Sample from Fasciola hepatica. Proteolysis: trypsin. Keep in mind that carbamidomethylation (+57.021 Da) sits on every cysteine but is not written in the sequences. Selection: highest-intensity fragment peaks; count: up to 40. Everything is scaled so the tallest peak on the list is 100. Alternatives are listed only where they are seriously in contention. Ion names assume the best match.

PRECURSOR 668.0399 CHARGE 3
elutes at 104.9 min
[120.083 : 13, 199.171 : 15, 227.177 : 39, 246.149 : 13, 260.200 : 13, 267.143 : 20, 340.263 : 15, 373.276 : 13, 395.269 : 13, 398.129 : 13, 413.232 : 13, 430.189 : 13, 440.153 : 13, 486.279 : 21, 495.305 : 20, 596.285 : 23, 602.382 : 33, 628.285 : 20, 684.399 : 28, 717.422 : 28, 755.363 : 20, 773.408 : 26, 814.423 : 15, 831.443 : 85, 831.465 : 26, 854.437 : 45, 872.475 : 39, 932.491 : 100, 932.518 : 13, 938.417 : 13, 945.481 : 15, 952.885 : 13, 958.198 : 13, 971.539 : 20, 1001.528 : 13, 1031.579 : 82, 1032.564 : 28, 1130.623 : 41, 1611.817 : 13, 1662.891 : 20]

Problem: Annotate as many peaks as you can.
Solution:
932.491,y9
1031.579,y10
1130.623,y11
227.177,b2
872.475,b9
602.382,y6
717.422,y7
773.408,b8
831.465,y8
971.539,b10
1662.891,y17
340.263,b3
814.423,y8-NH3
1611.817,b17-H2O
260.200,y2
373.276,y3

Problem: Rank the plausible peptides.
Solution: ILLSSGDSVVVTNDGATILK
Probability correct: 0.99

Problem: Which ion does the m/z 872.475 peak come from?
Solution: m/z 872.475 is labelled b9, which refers to the first 9 residues (ILLSSGDSV), charge 1+.

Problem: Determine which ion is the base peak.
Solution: m/z 932.491 is labelled y9, which refers to the last 9 residues (TNDGATILK), charge 1+.

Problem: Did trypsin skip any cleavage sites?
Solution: No missed cleavages.

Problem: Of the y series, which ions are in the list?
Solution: y2, y3, y6, y7, y8, y9, y10, y11 and y17.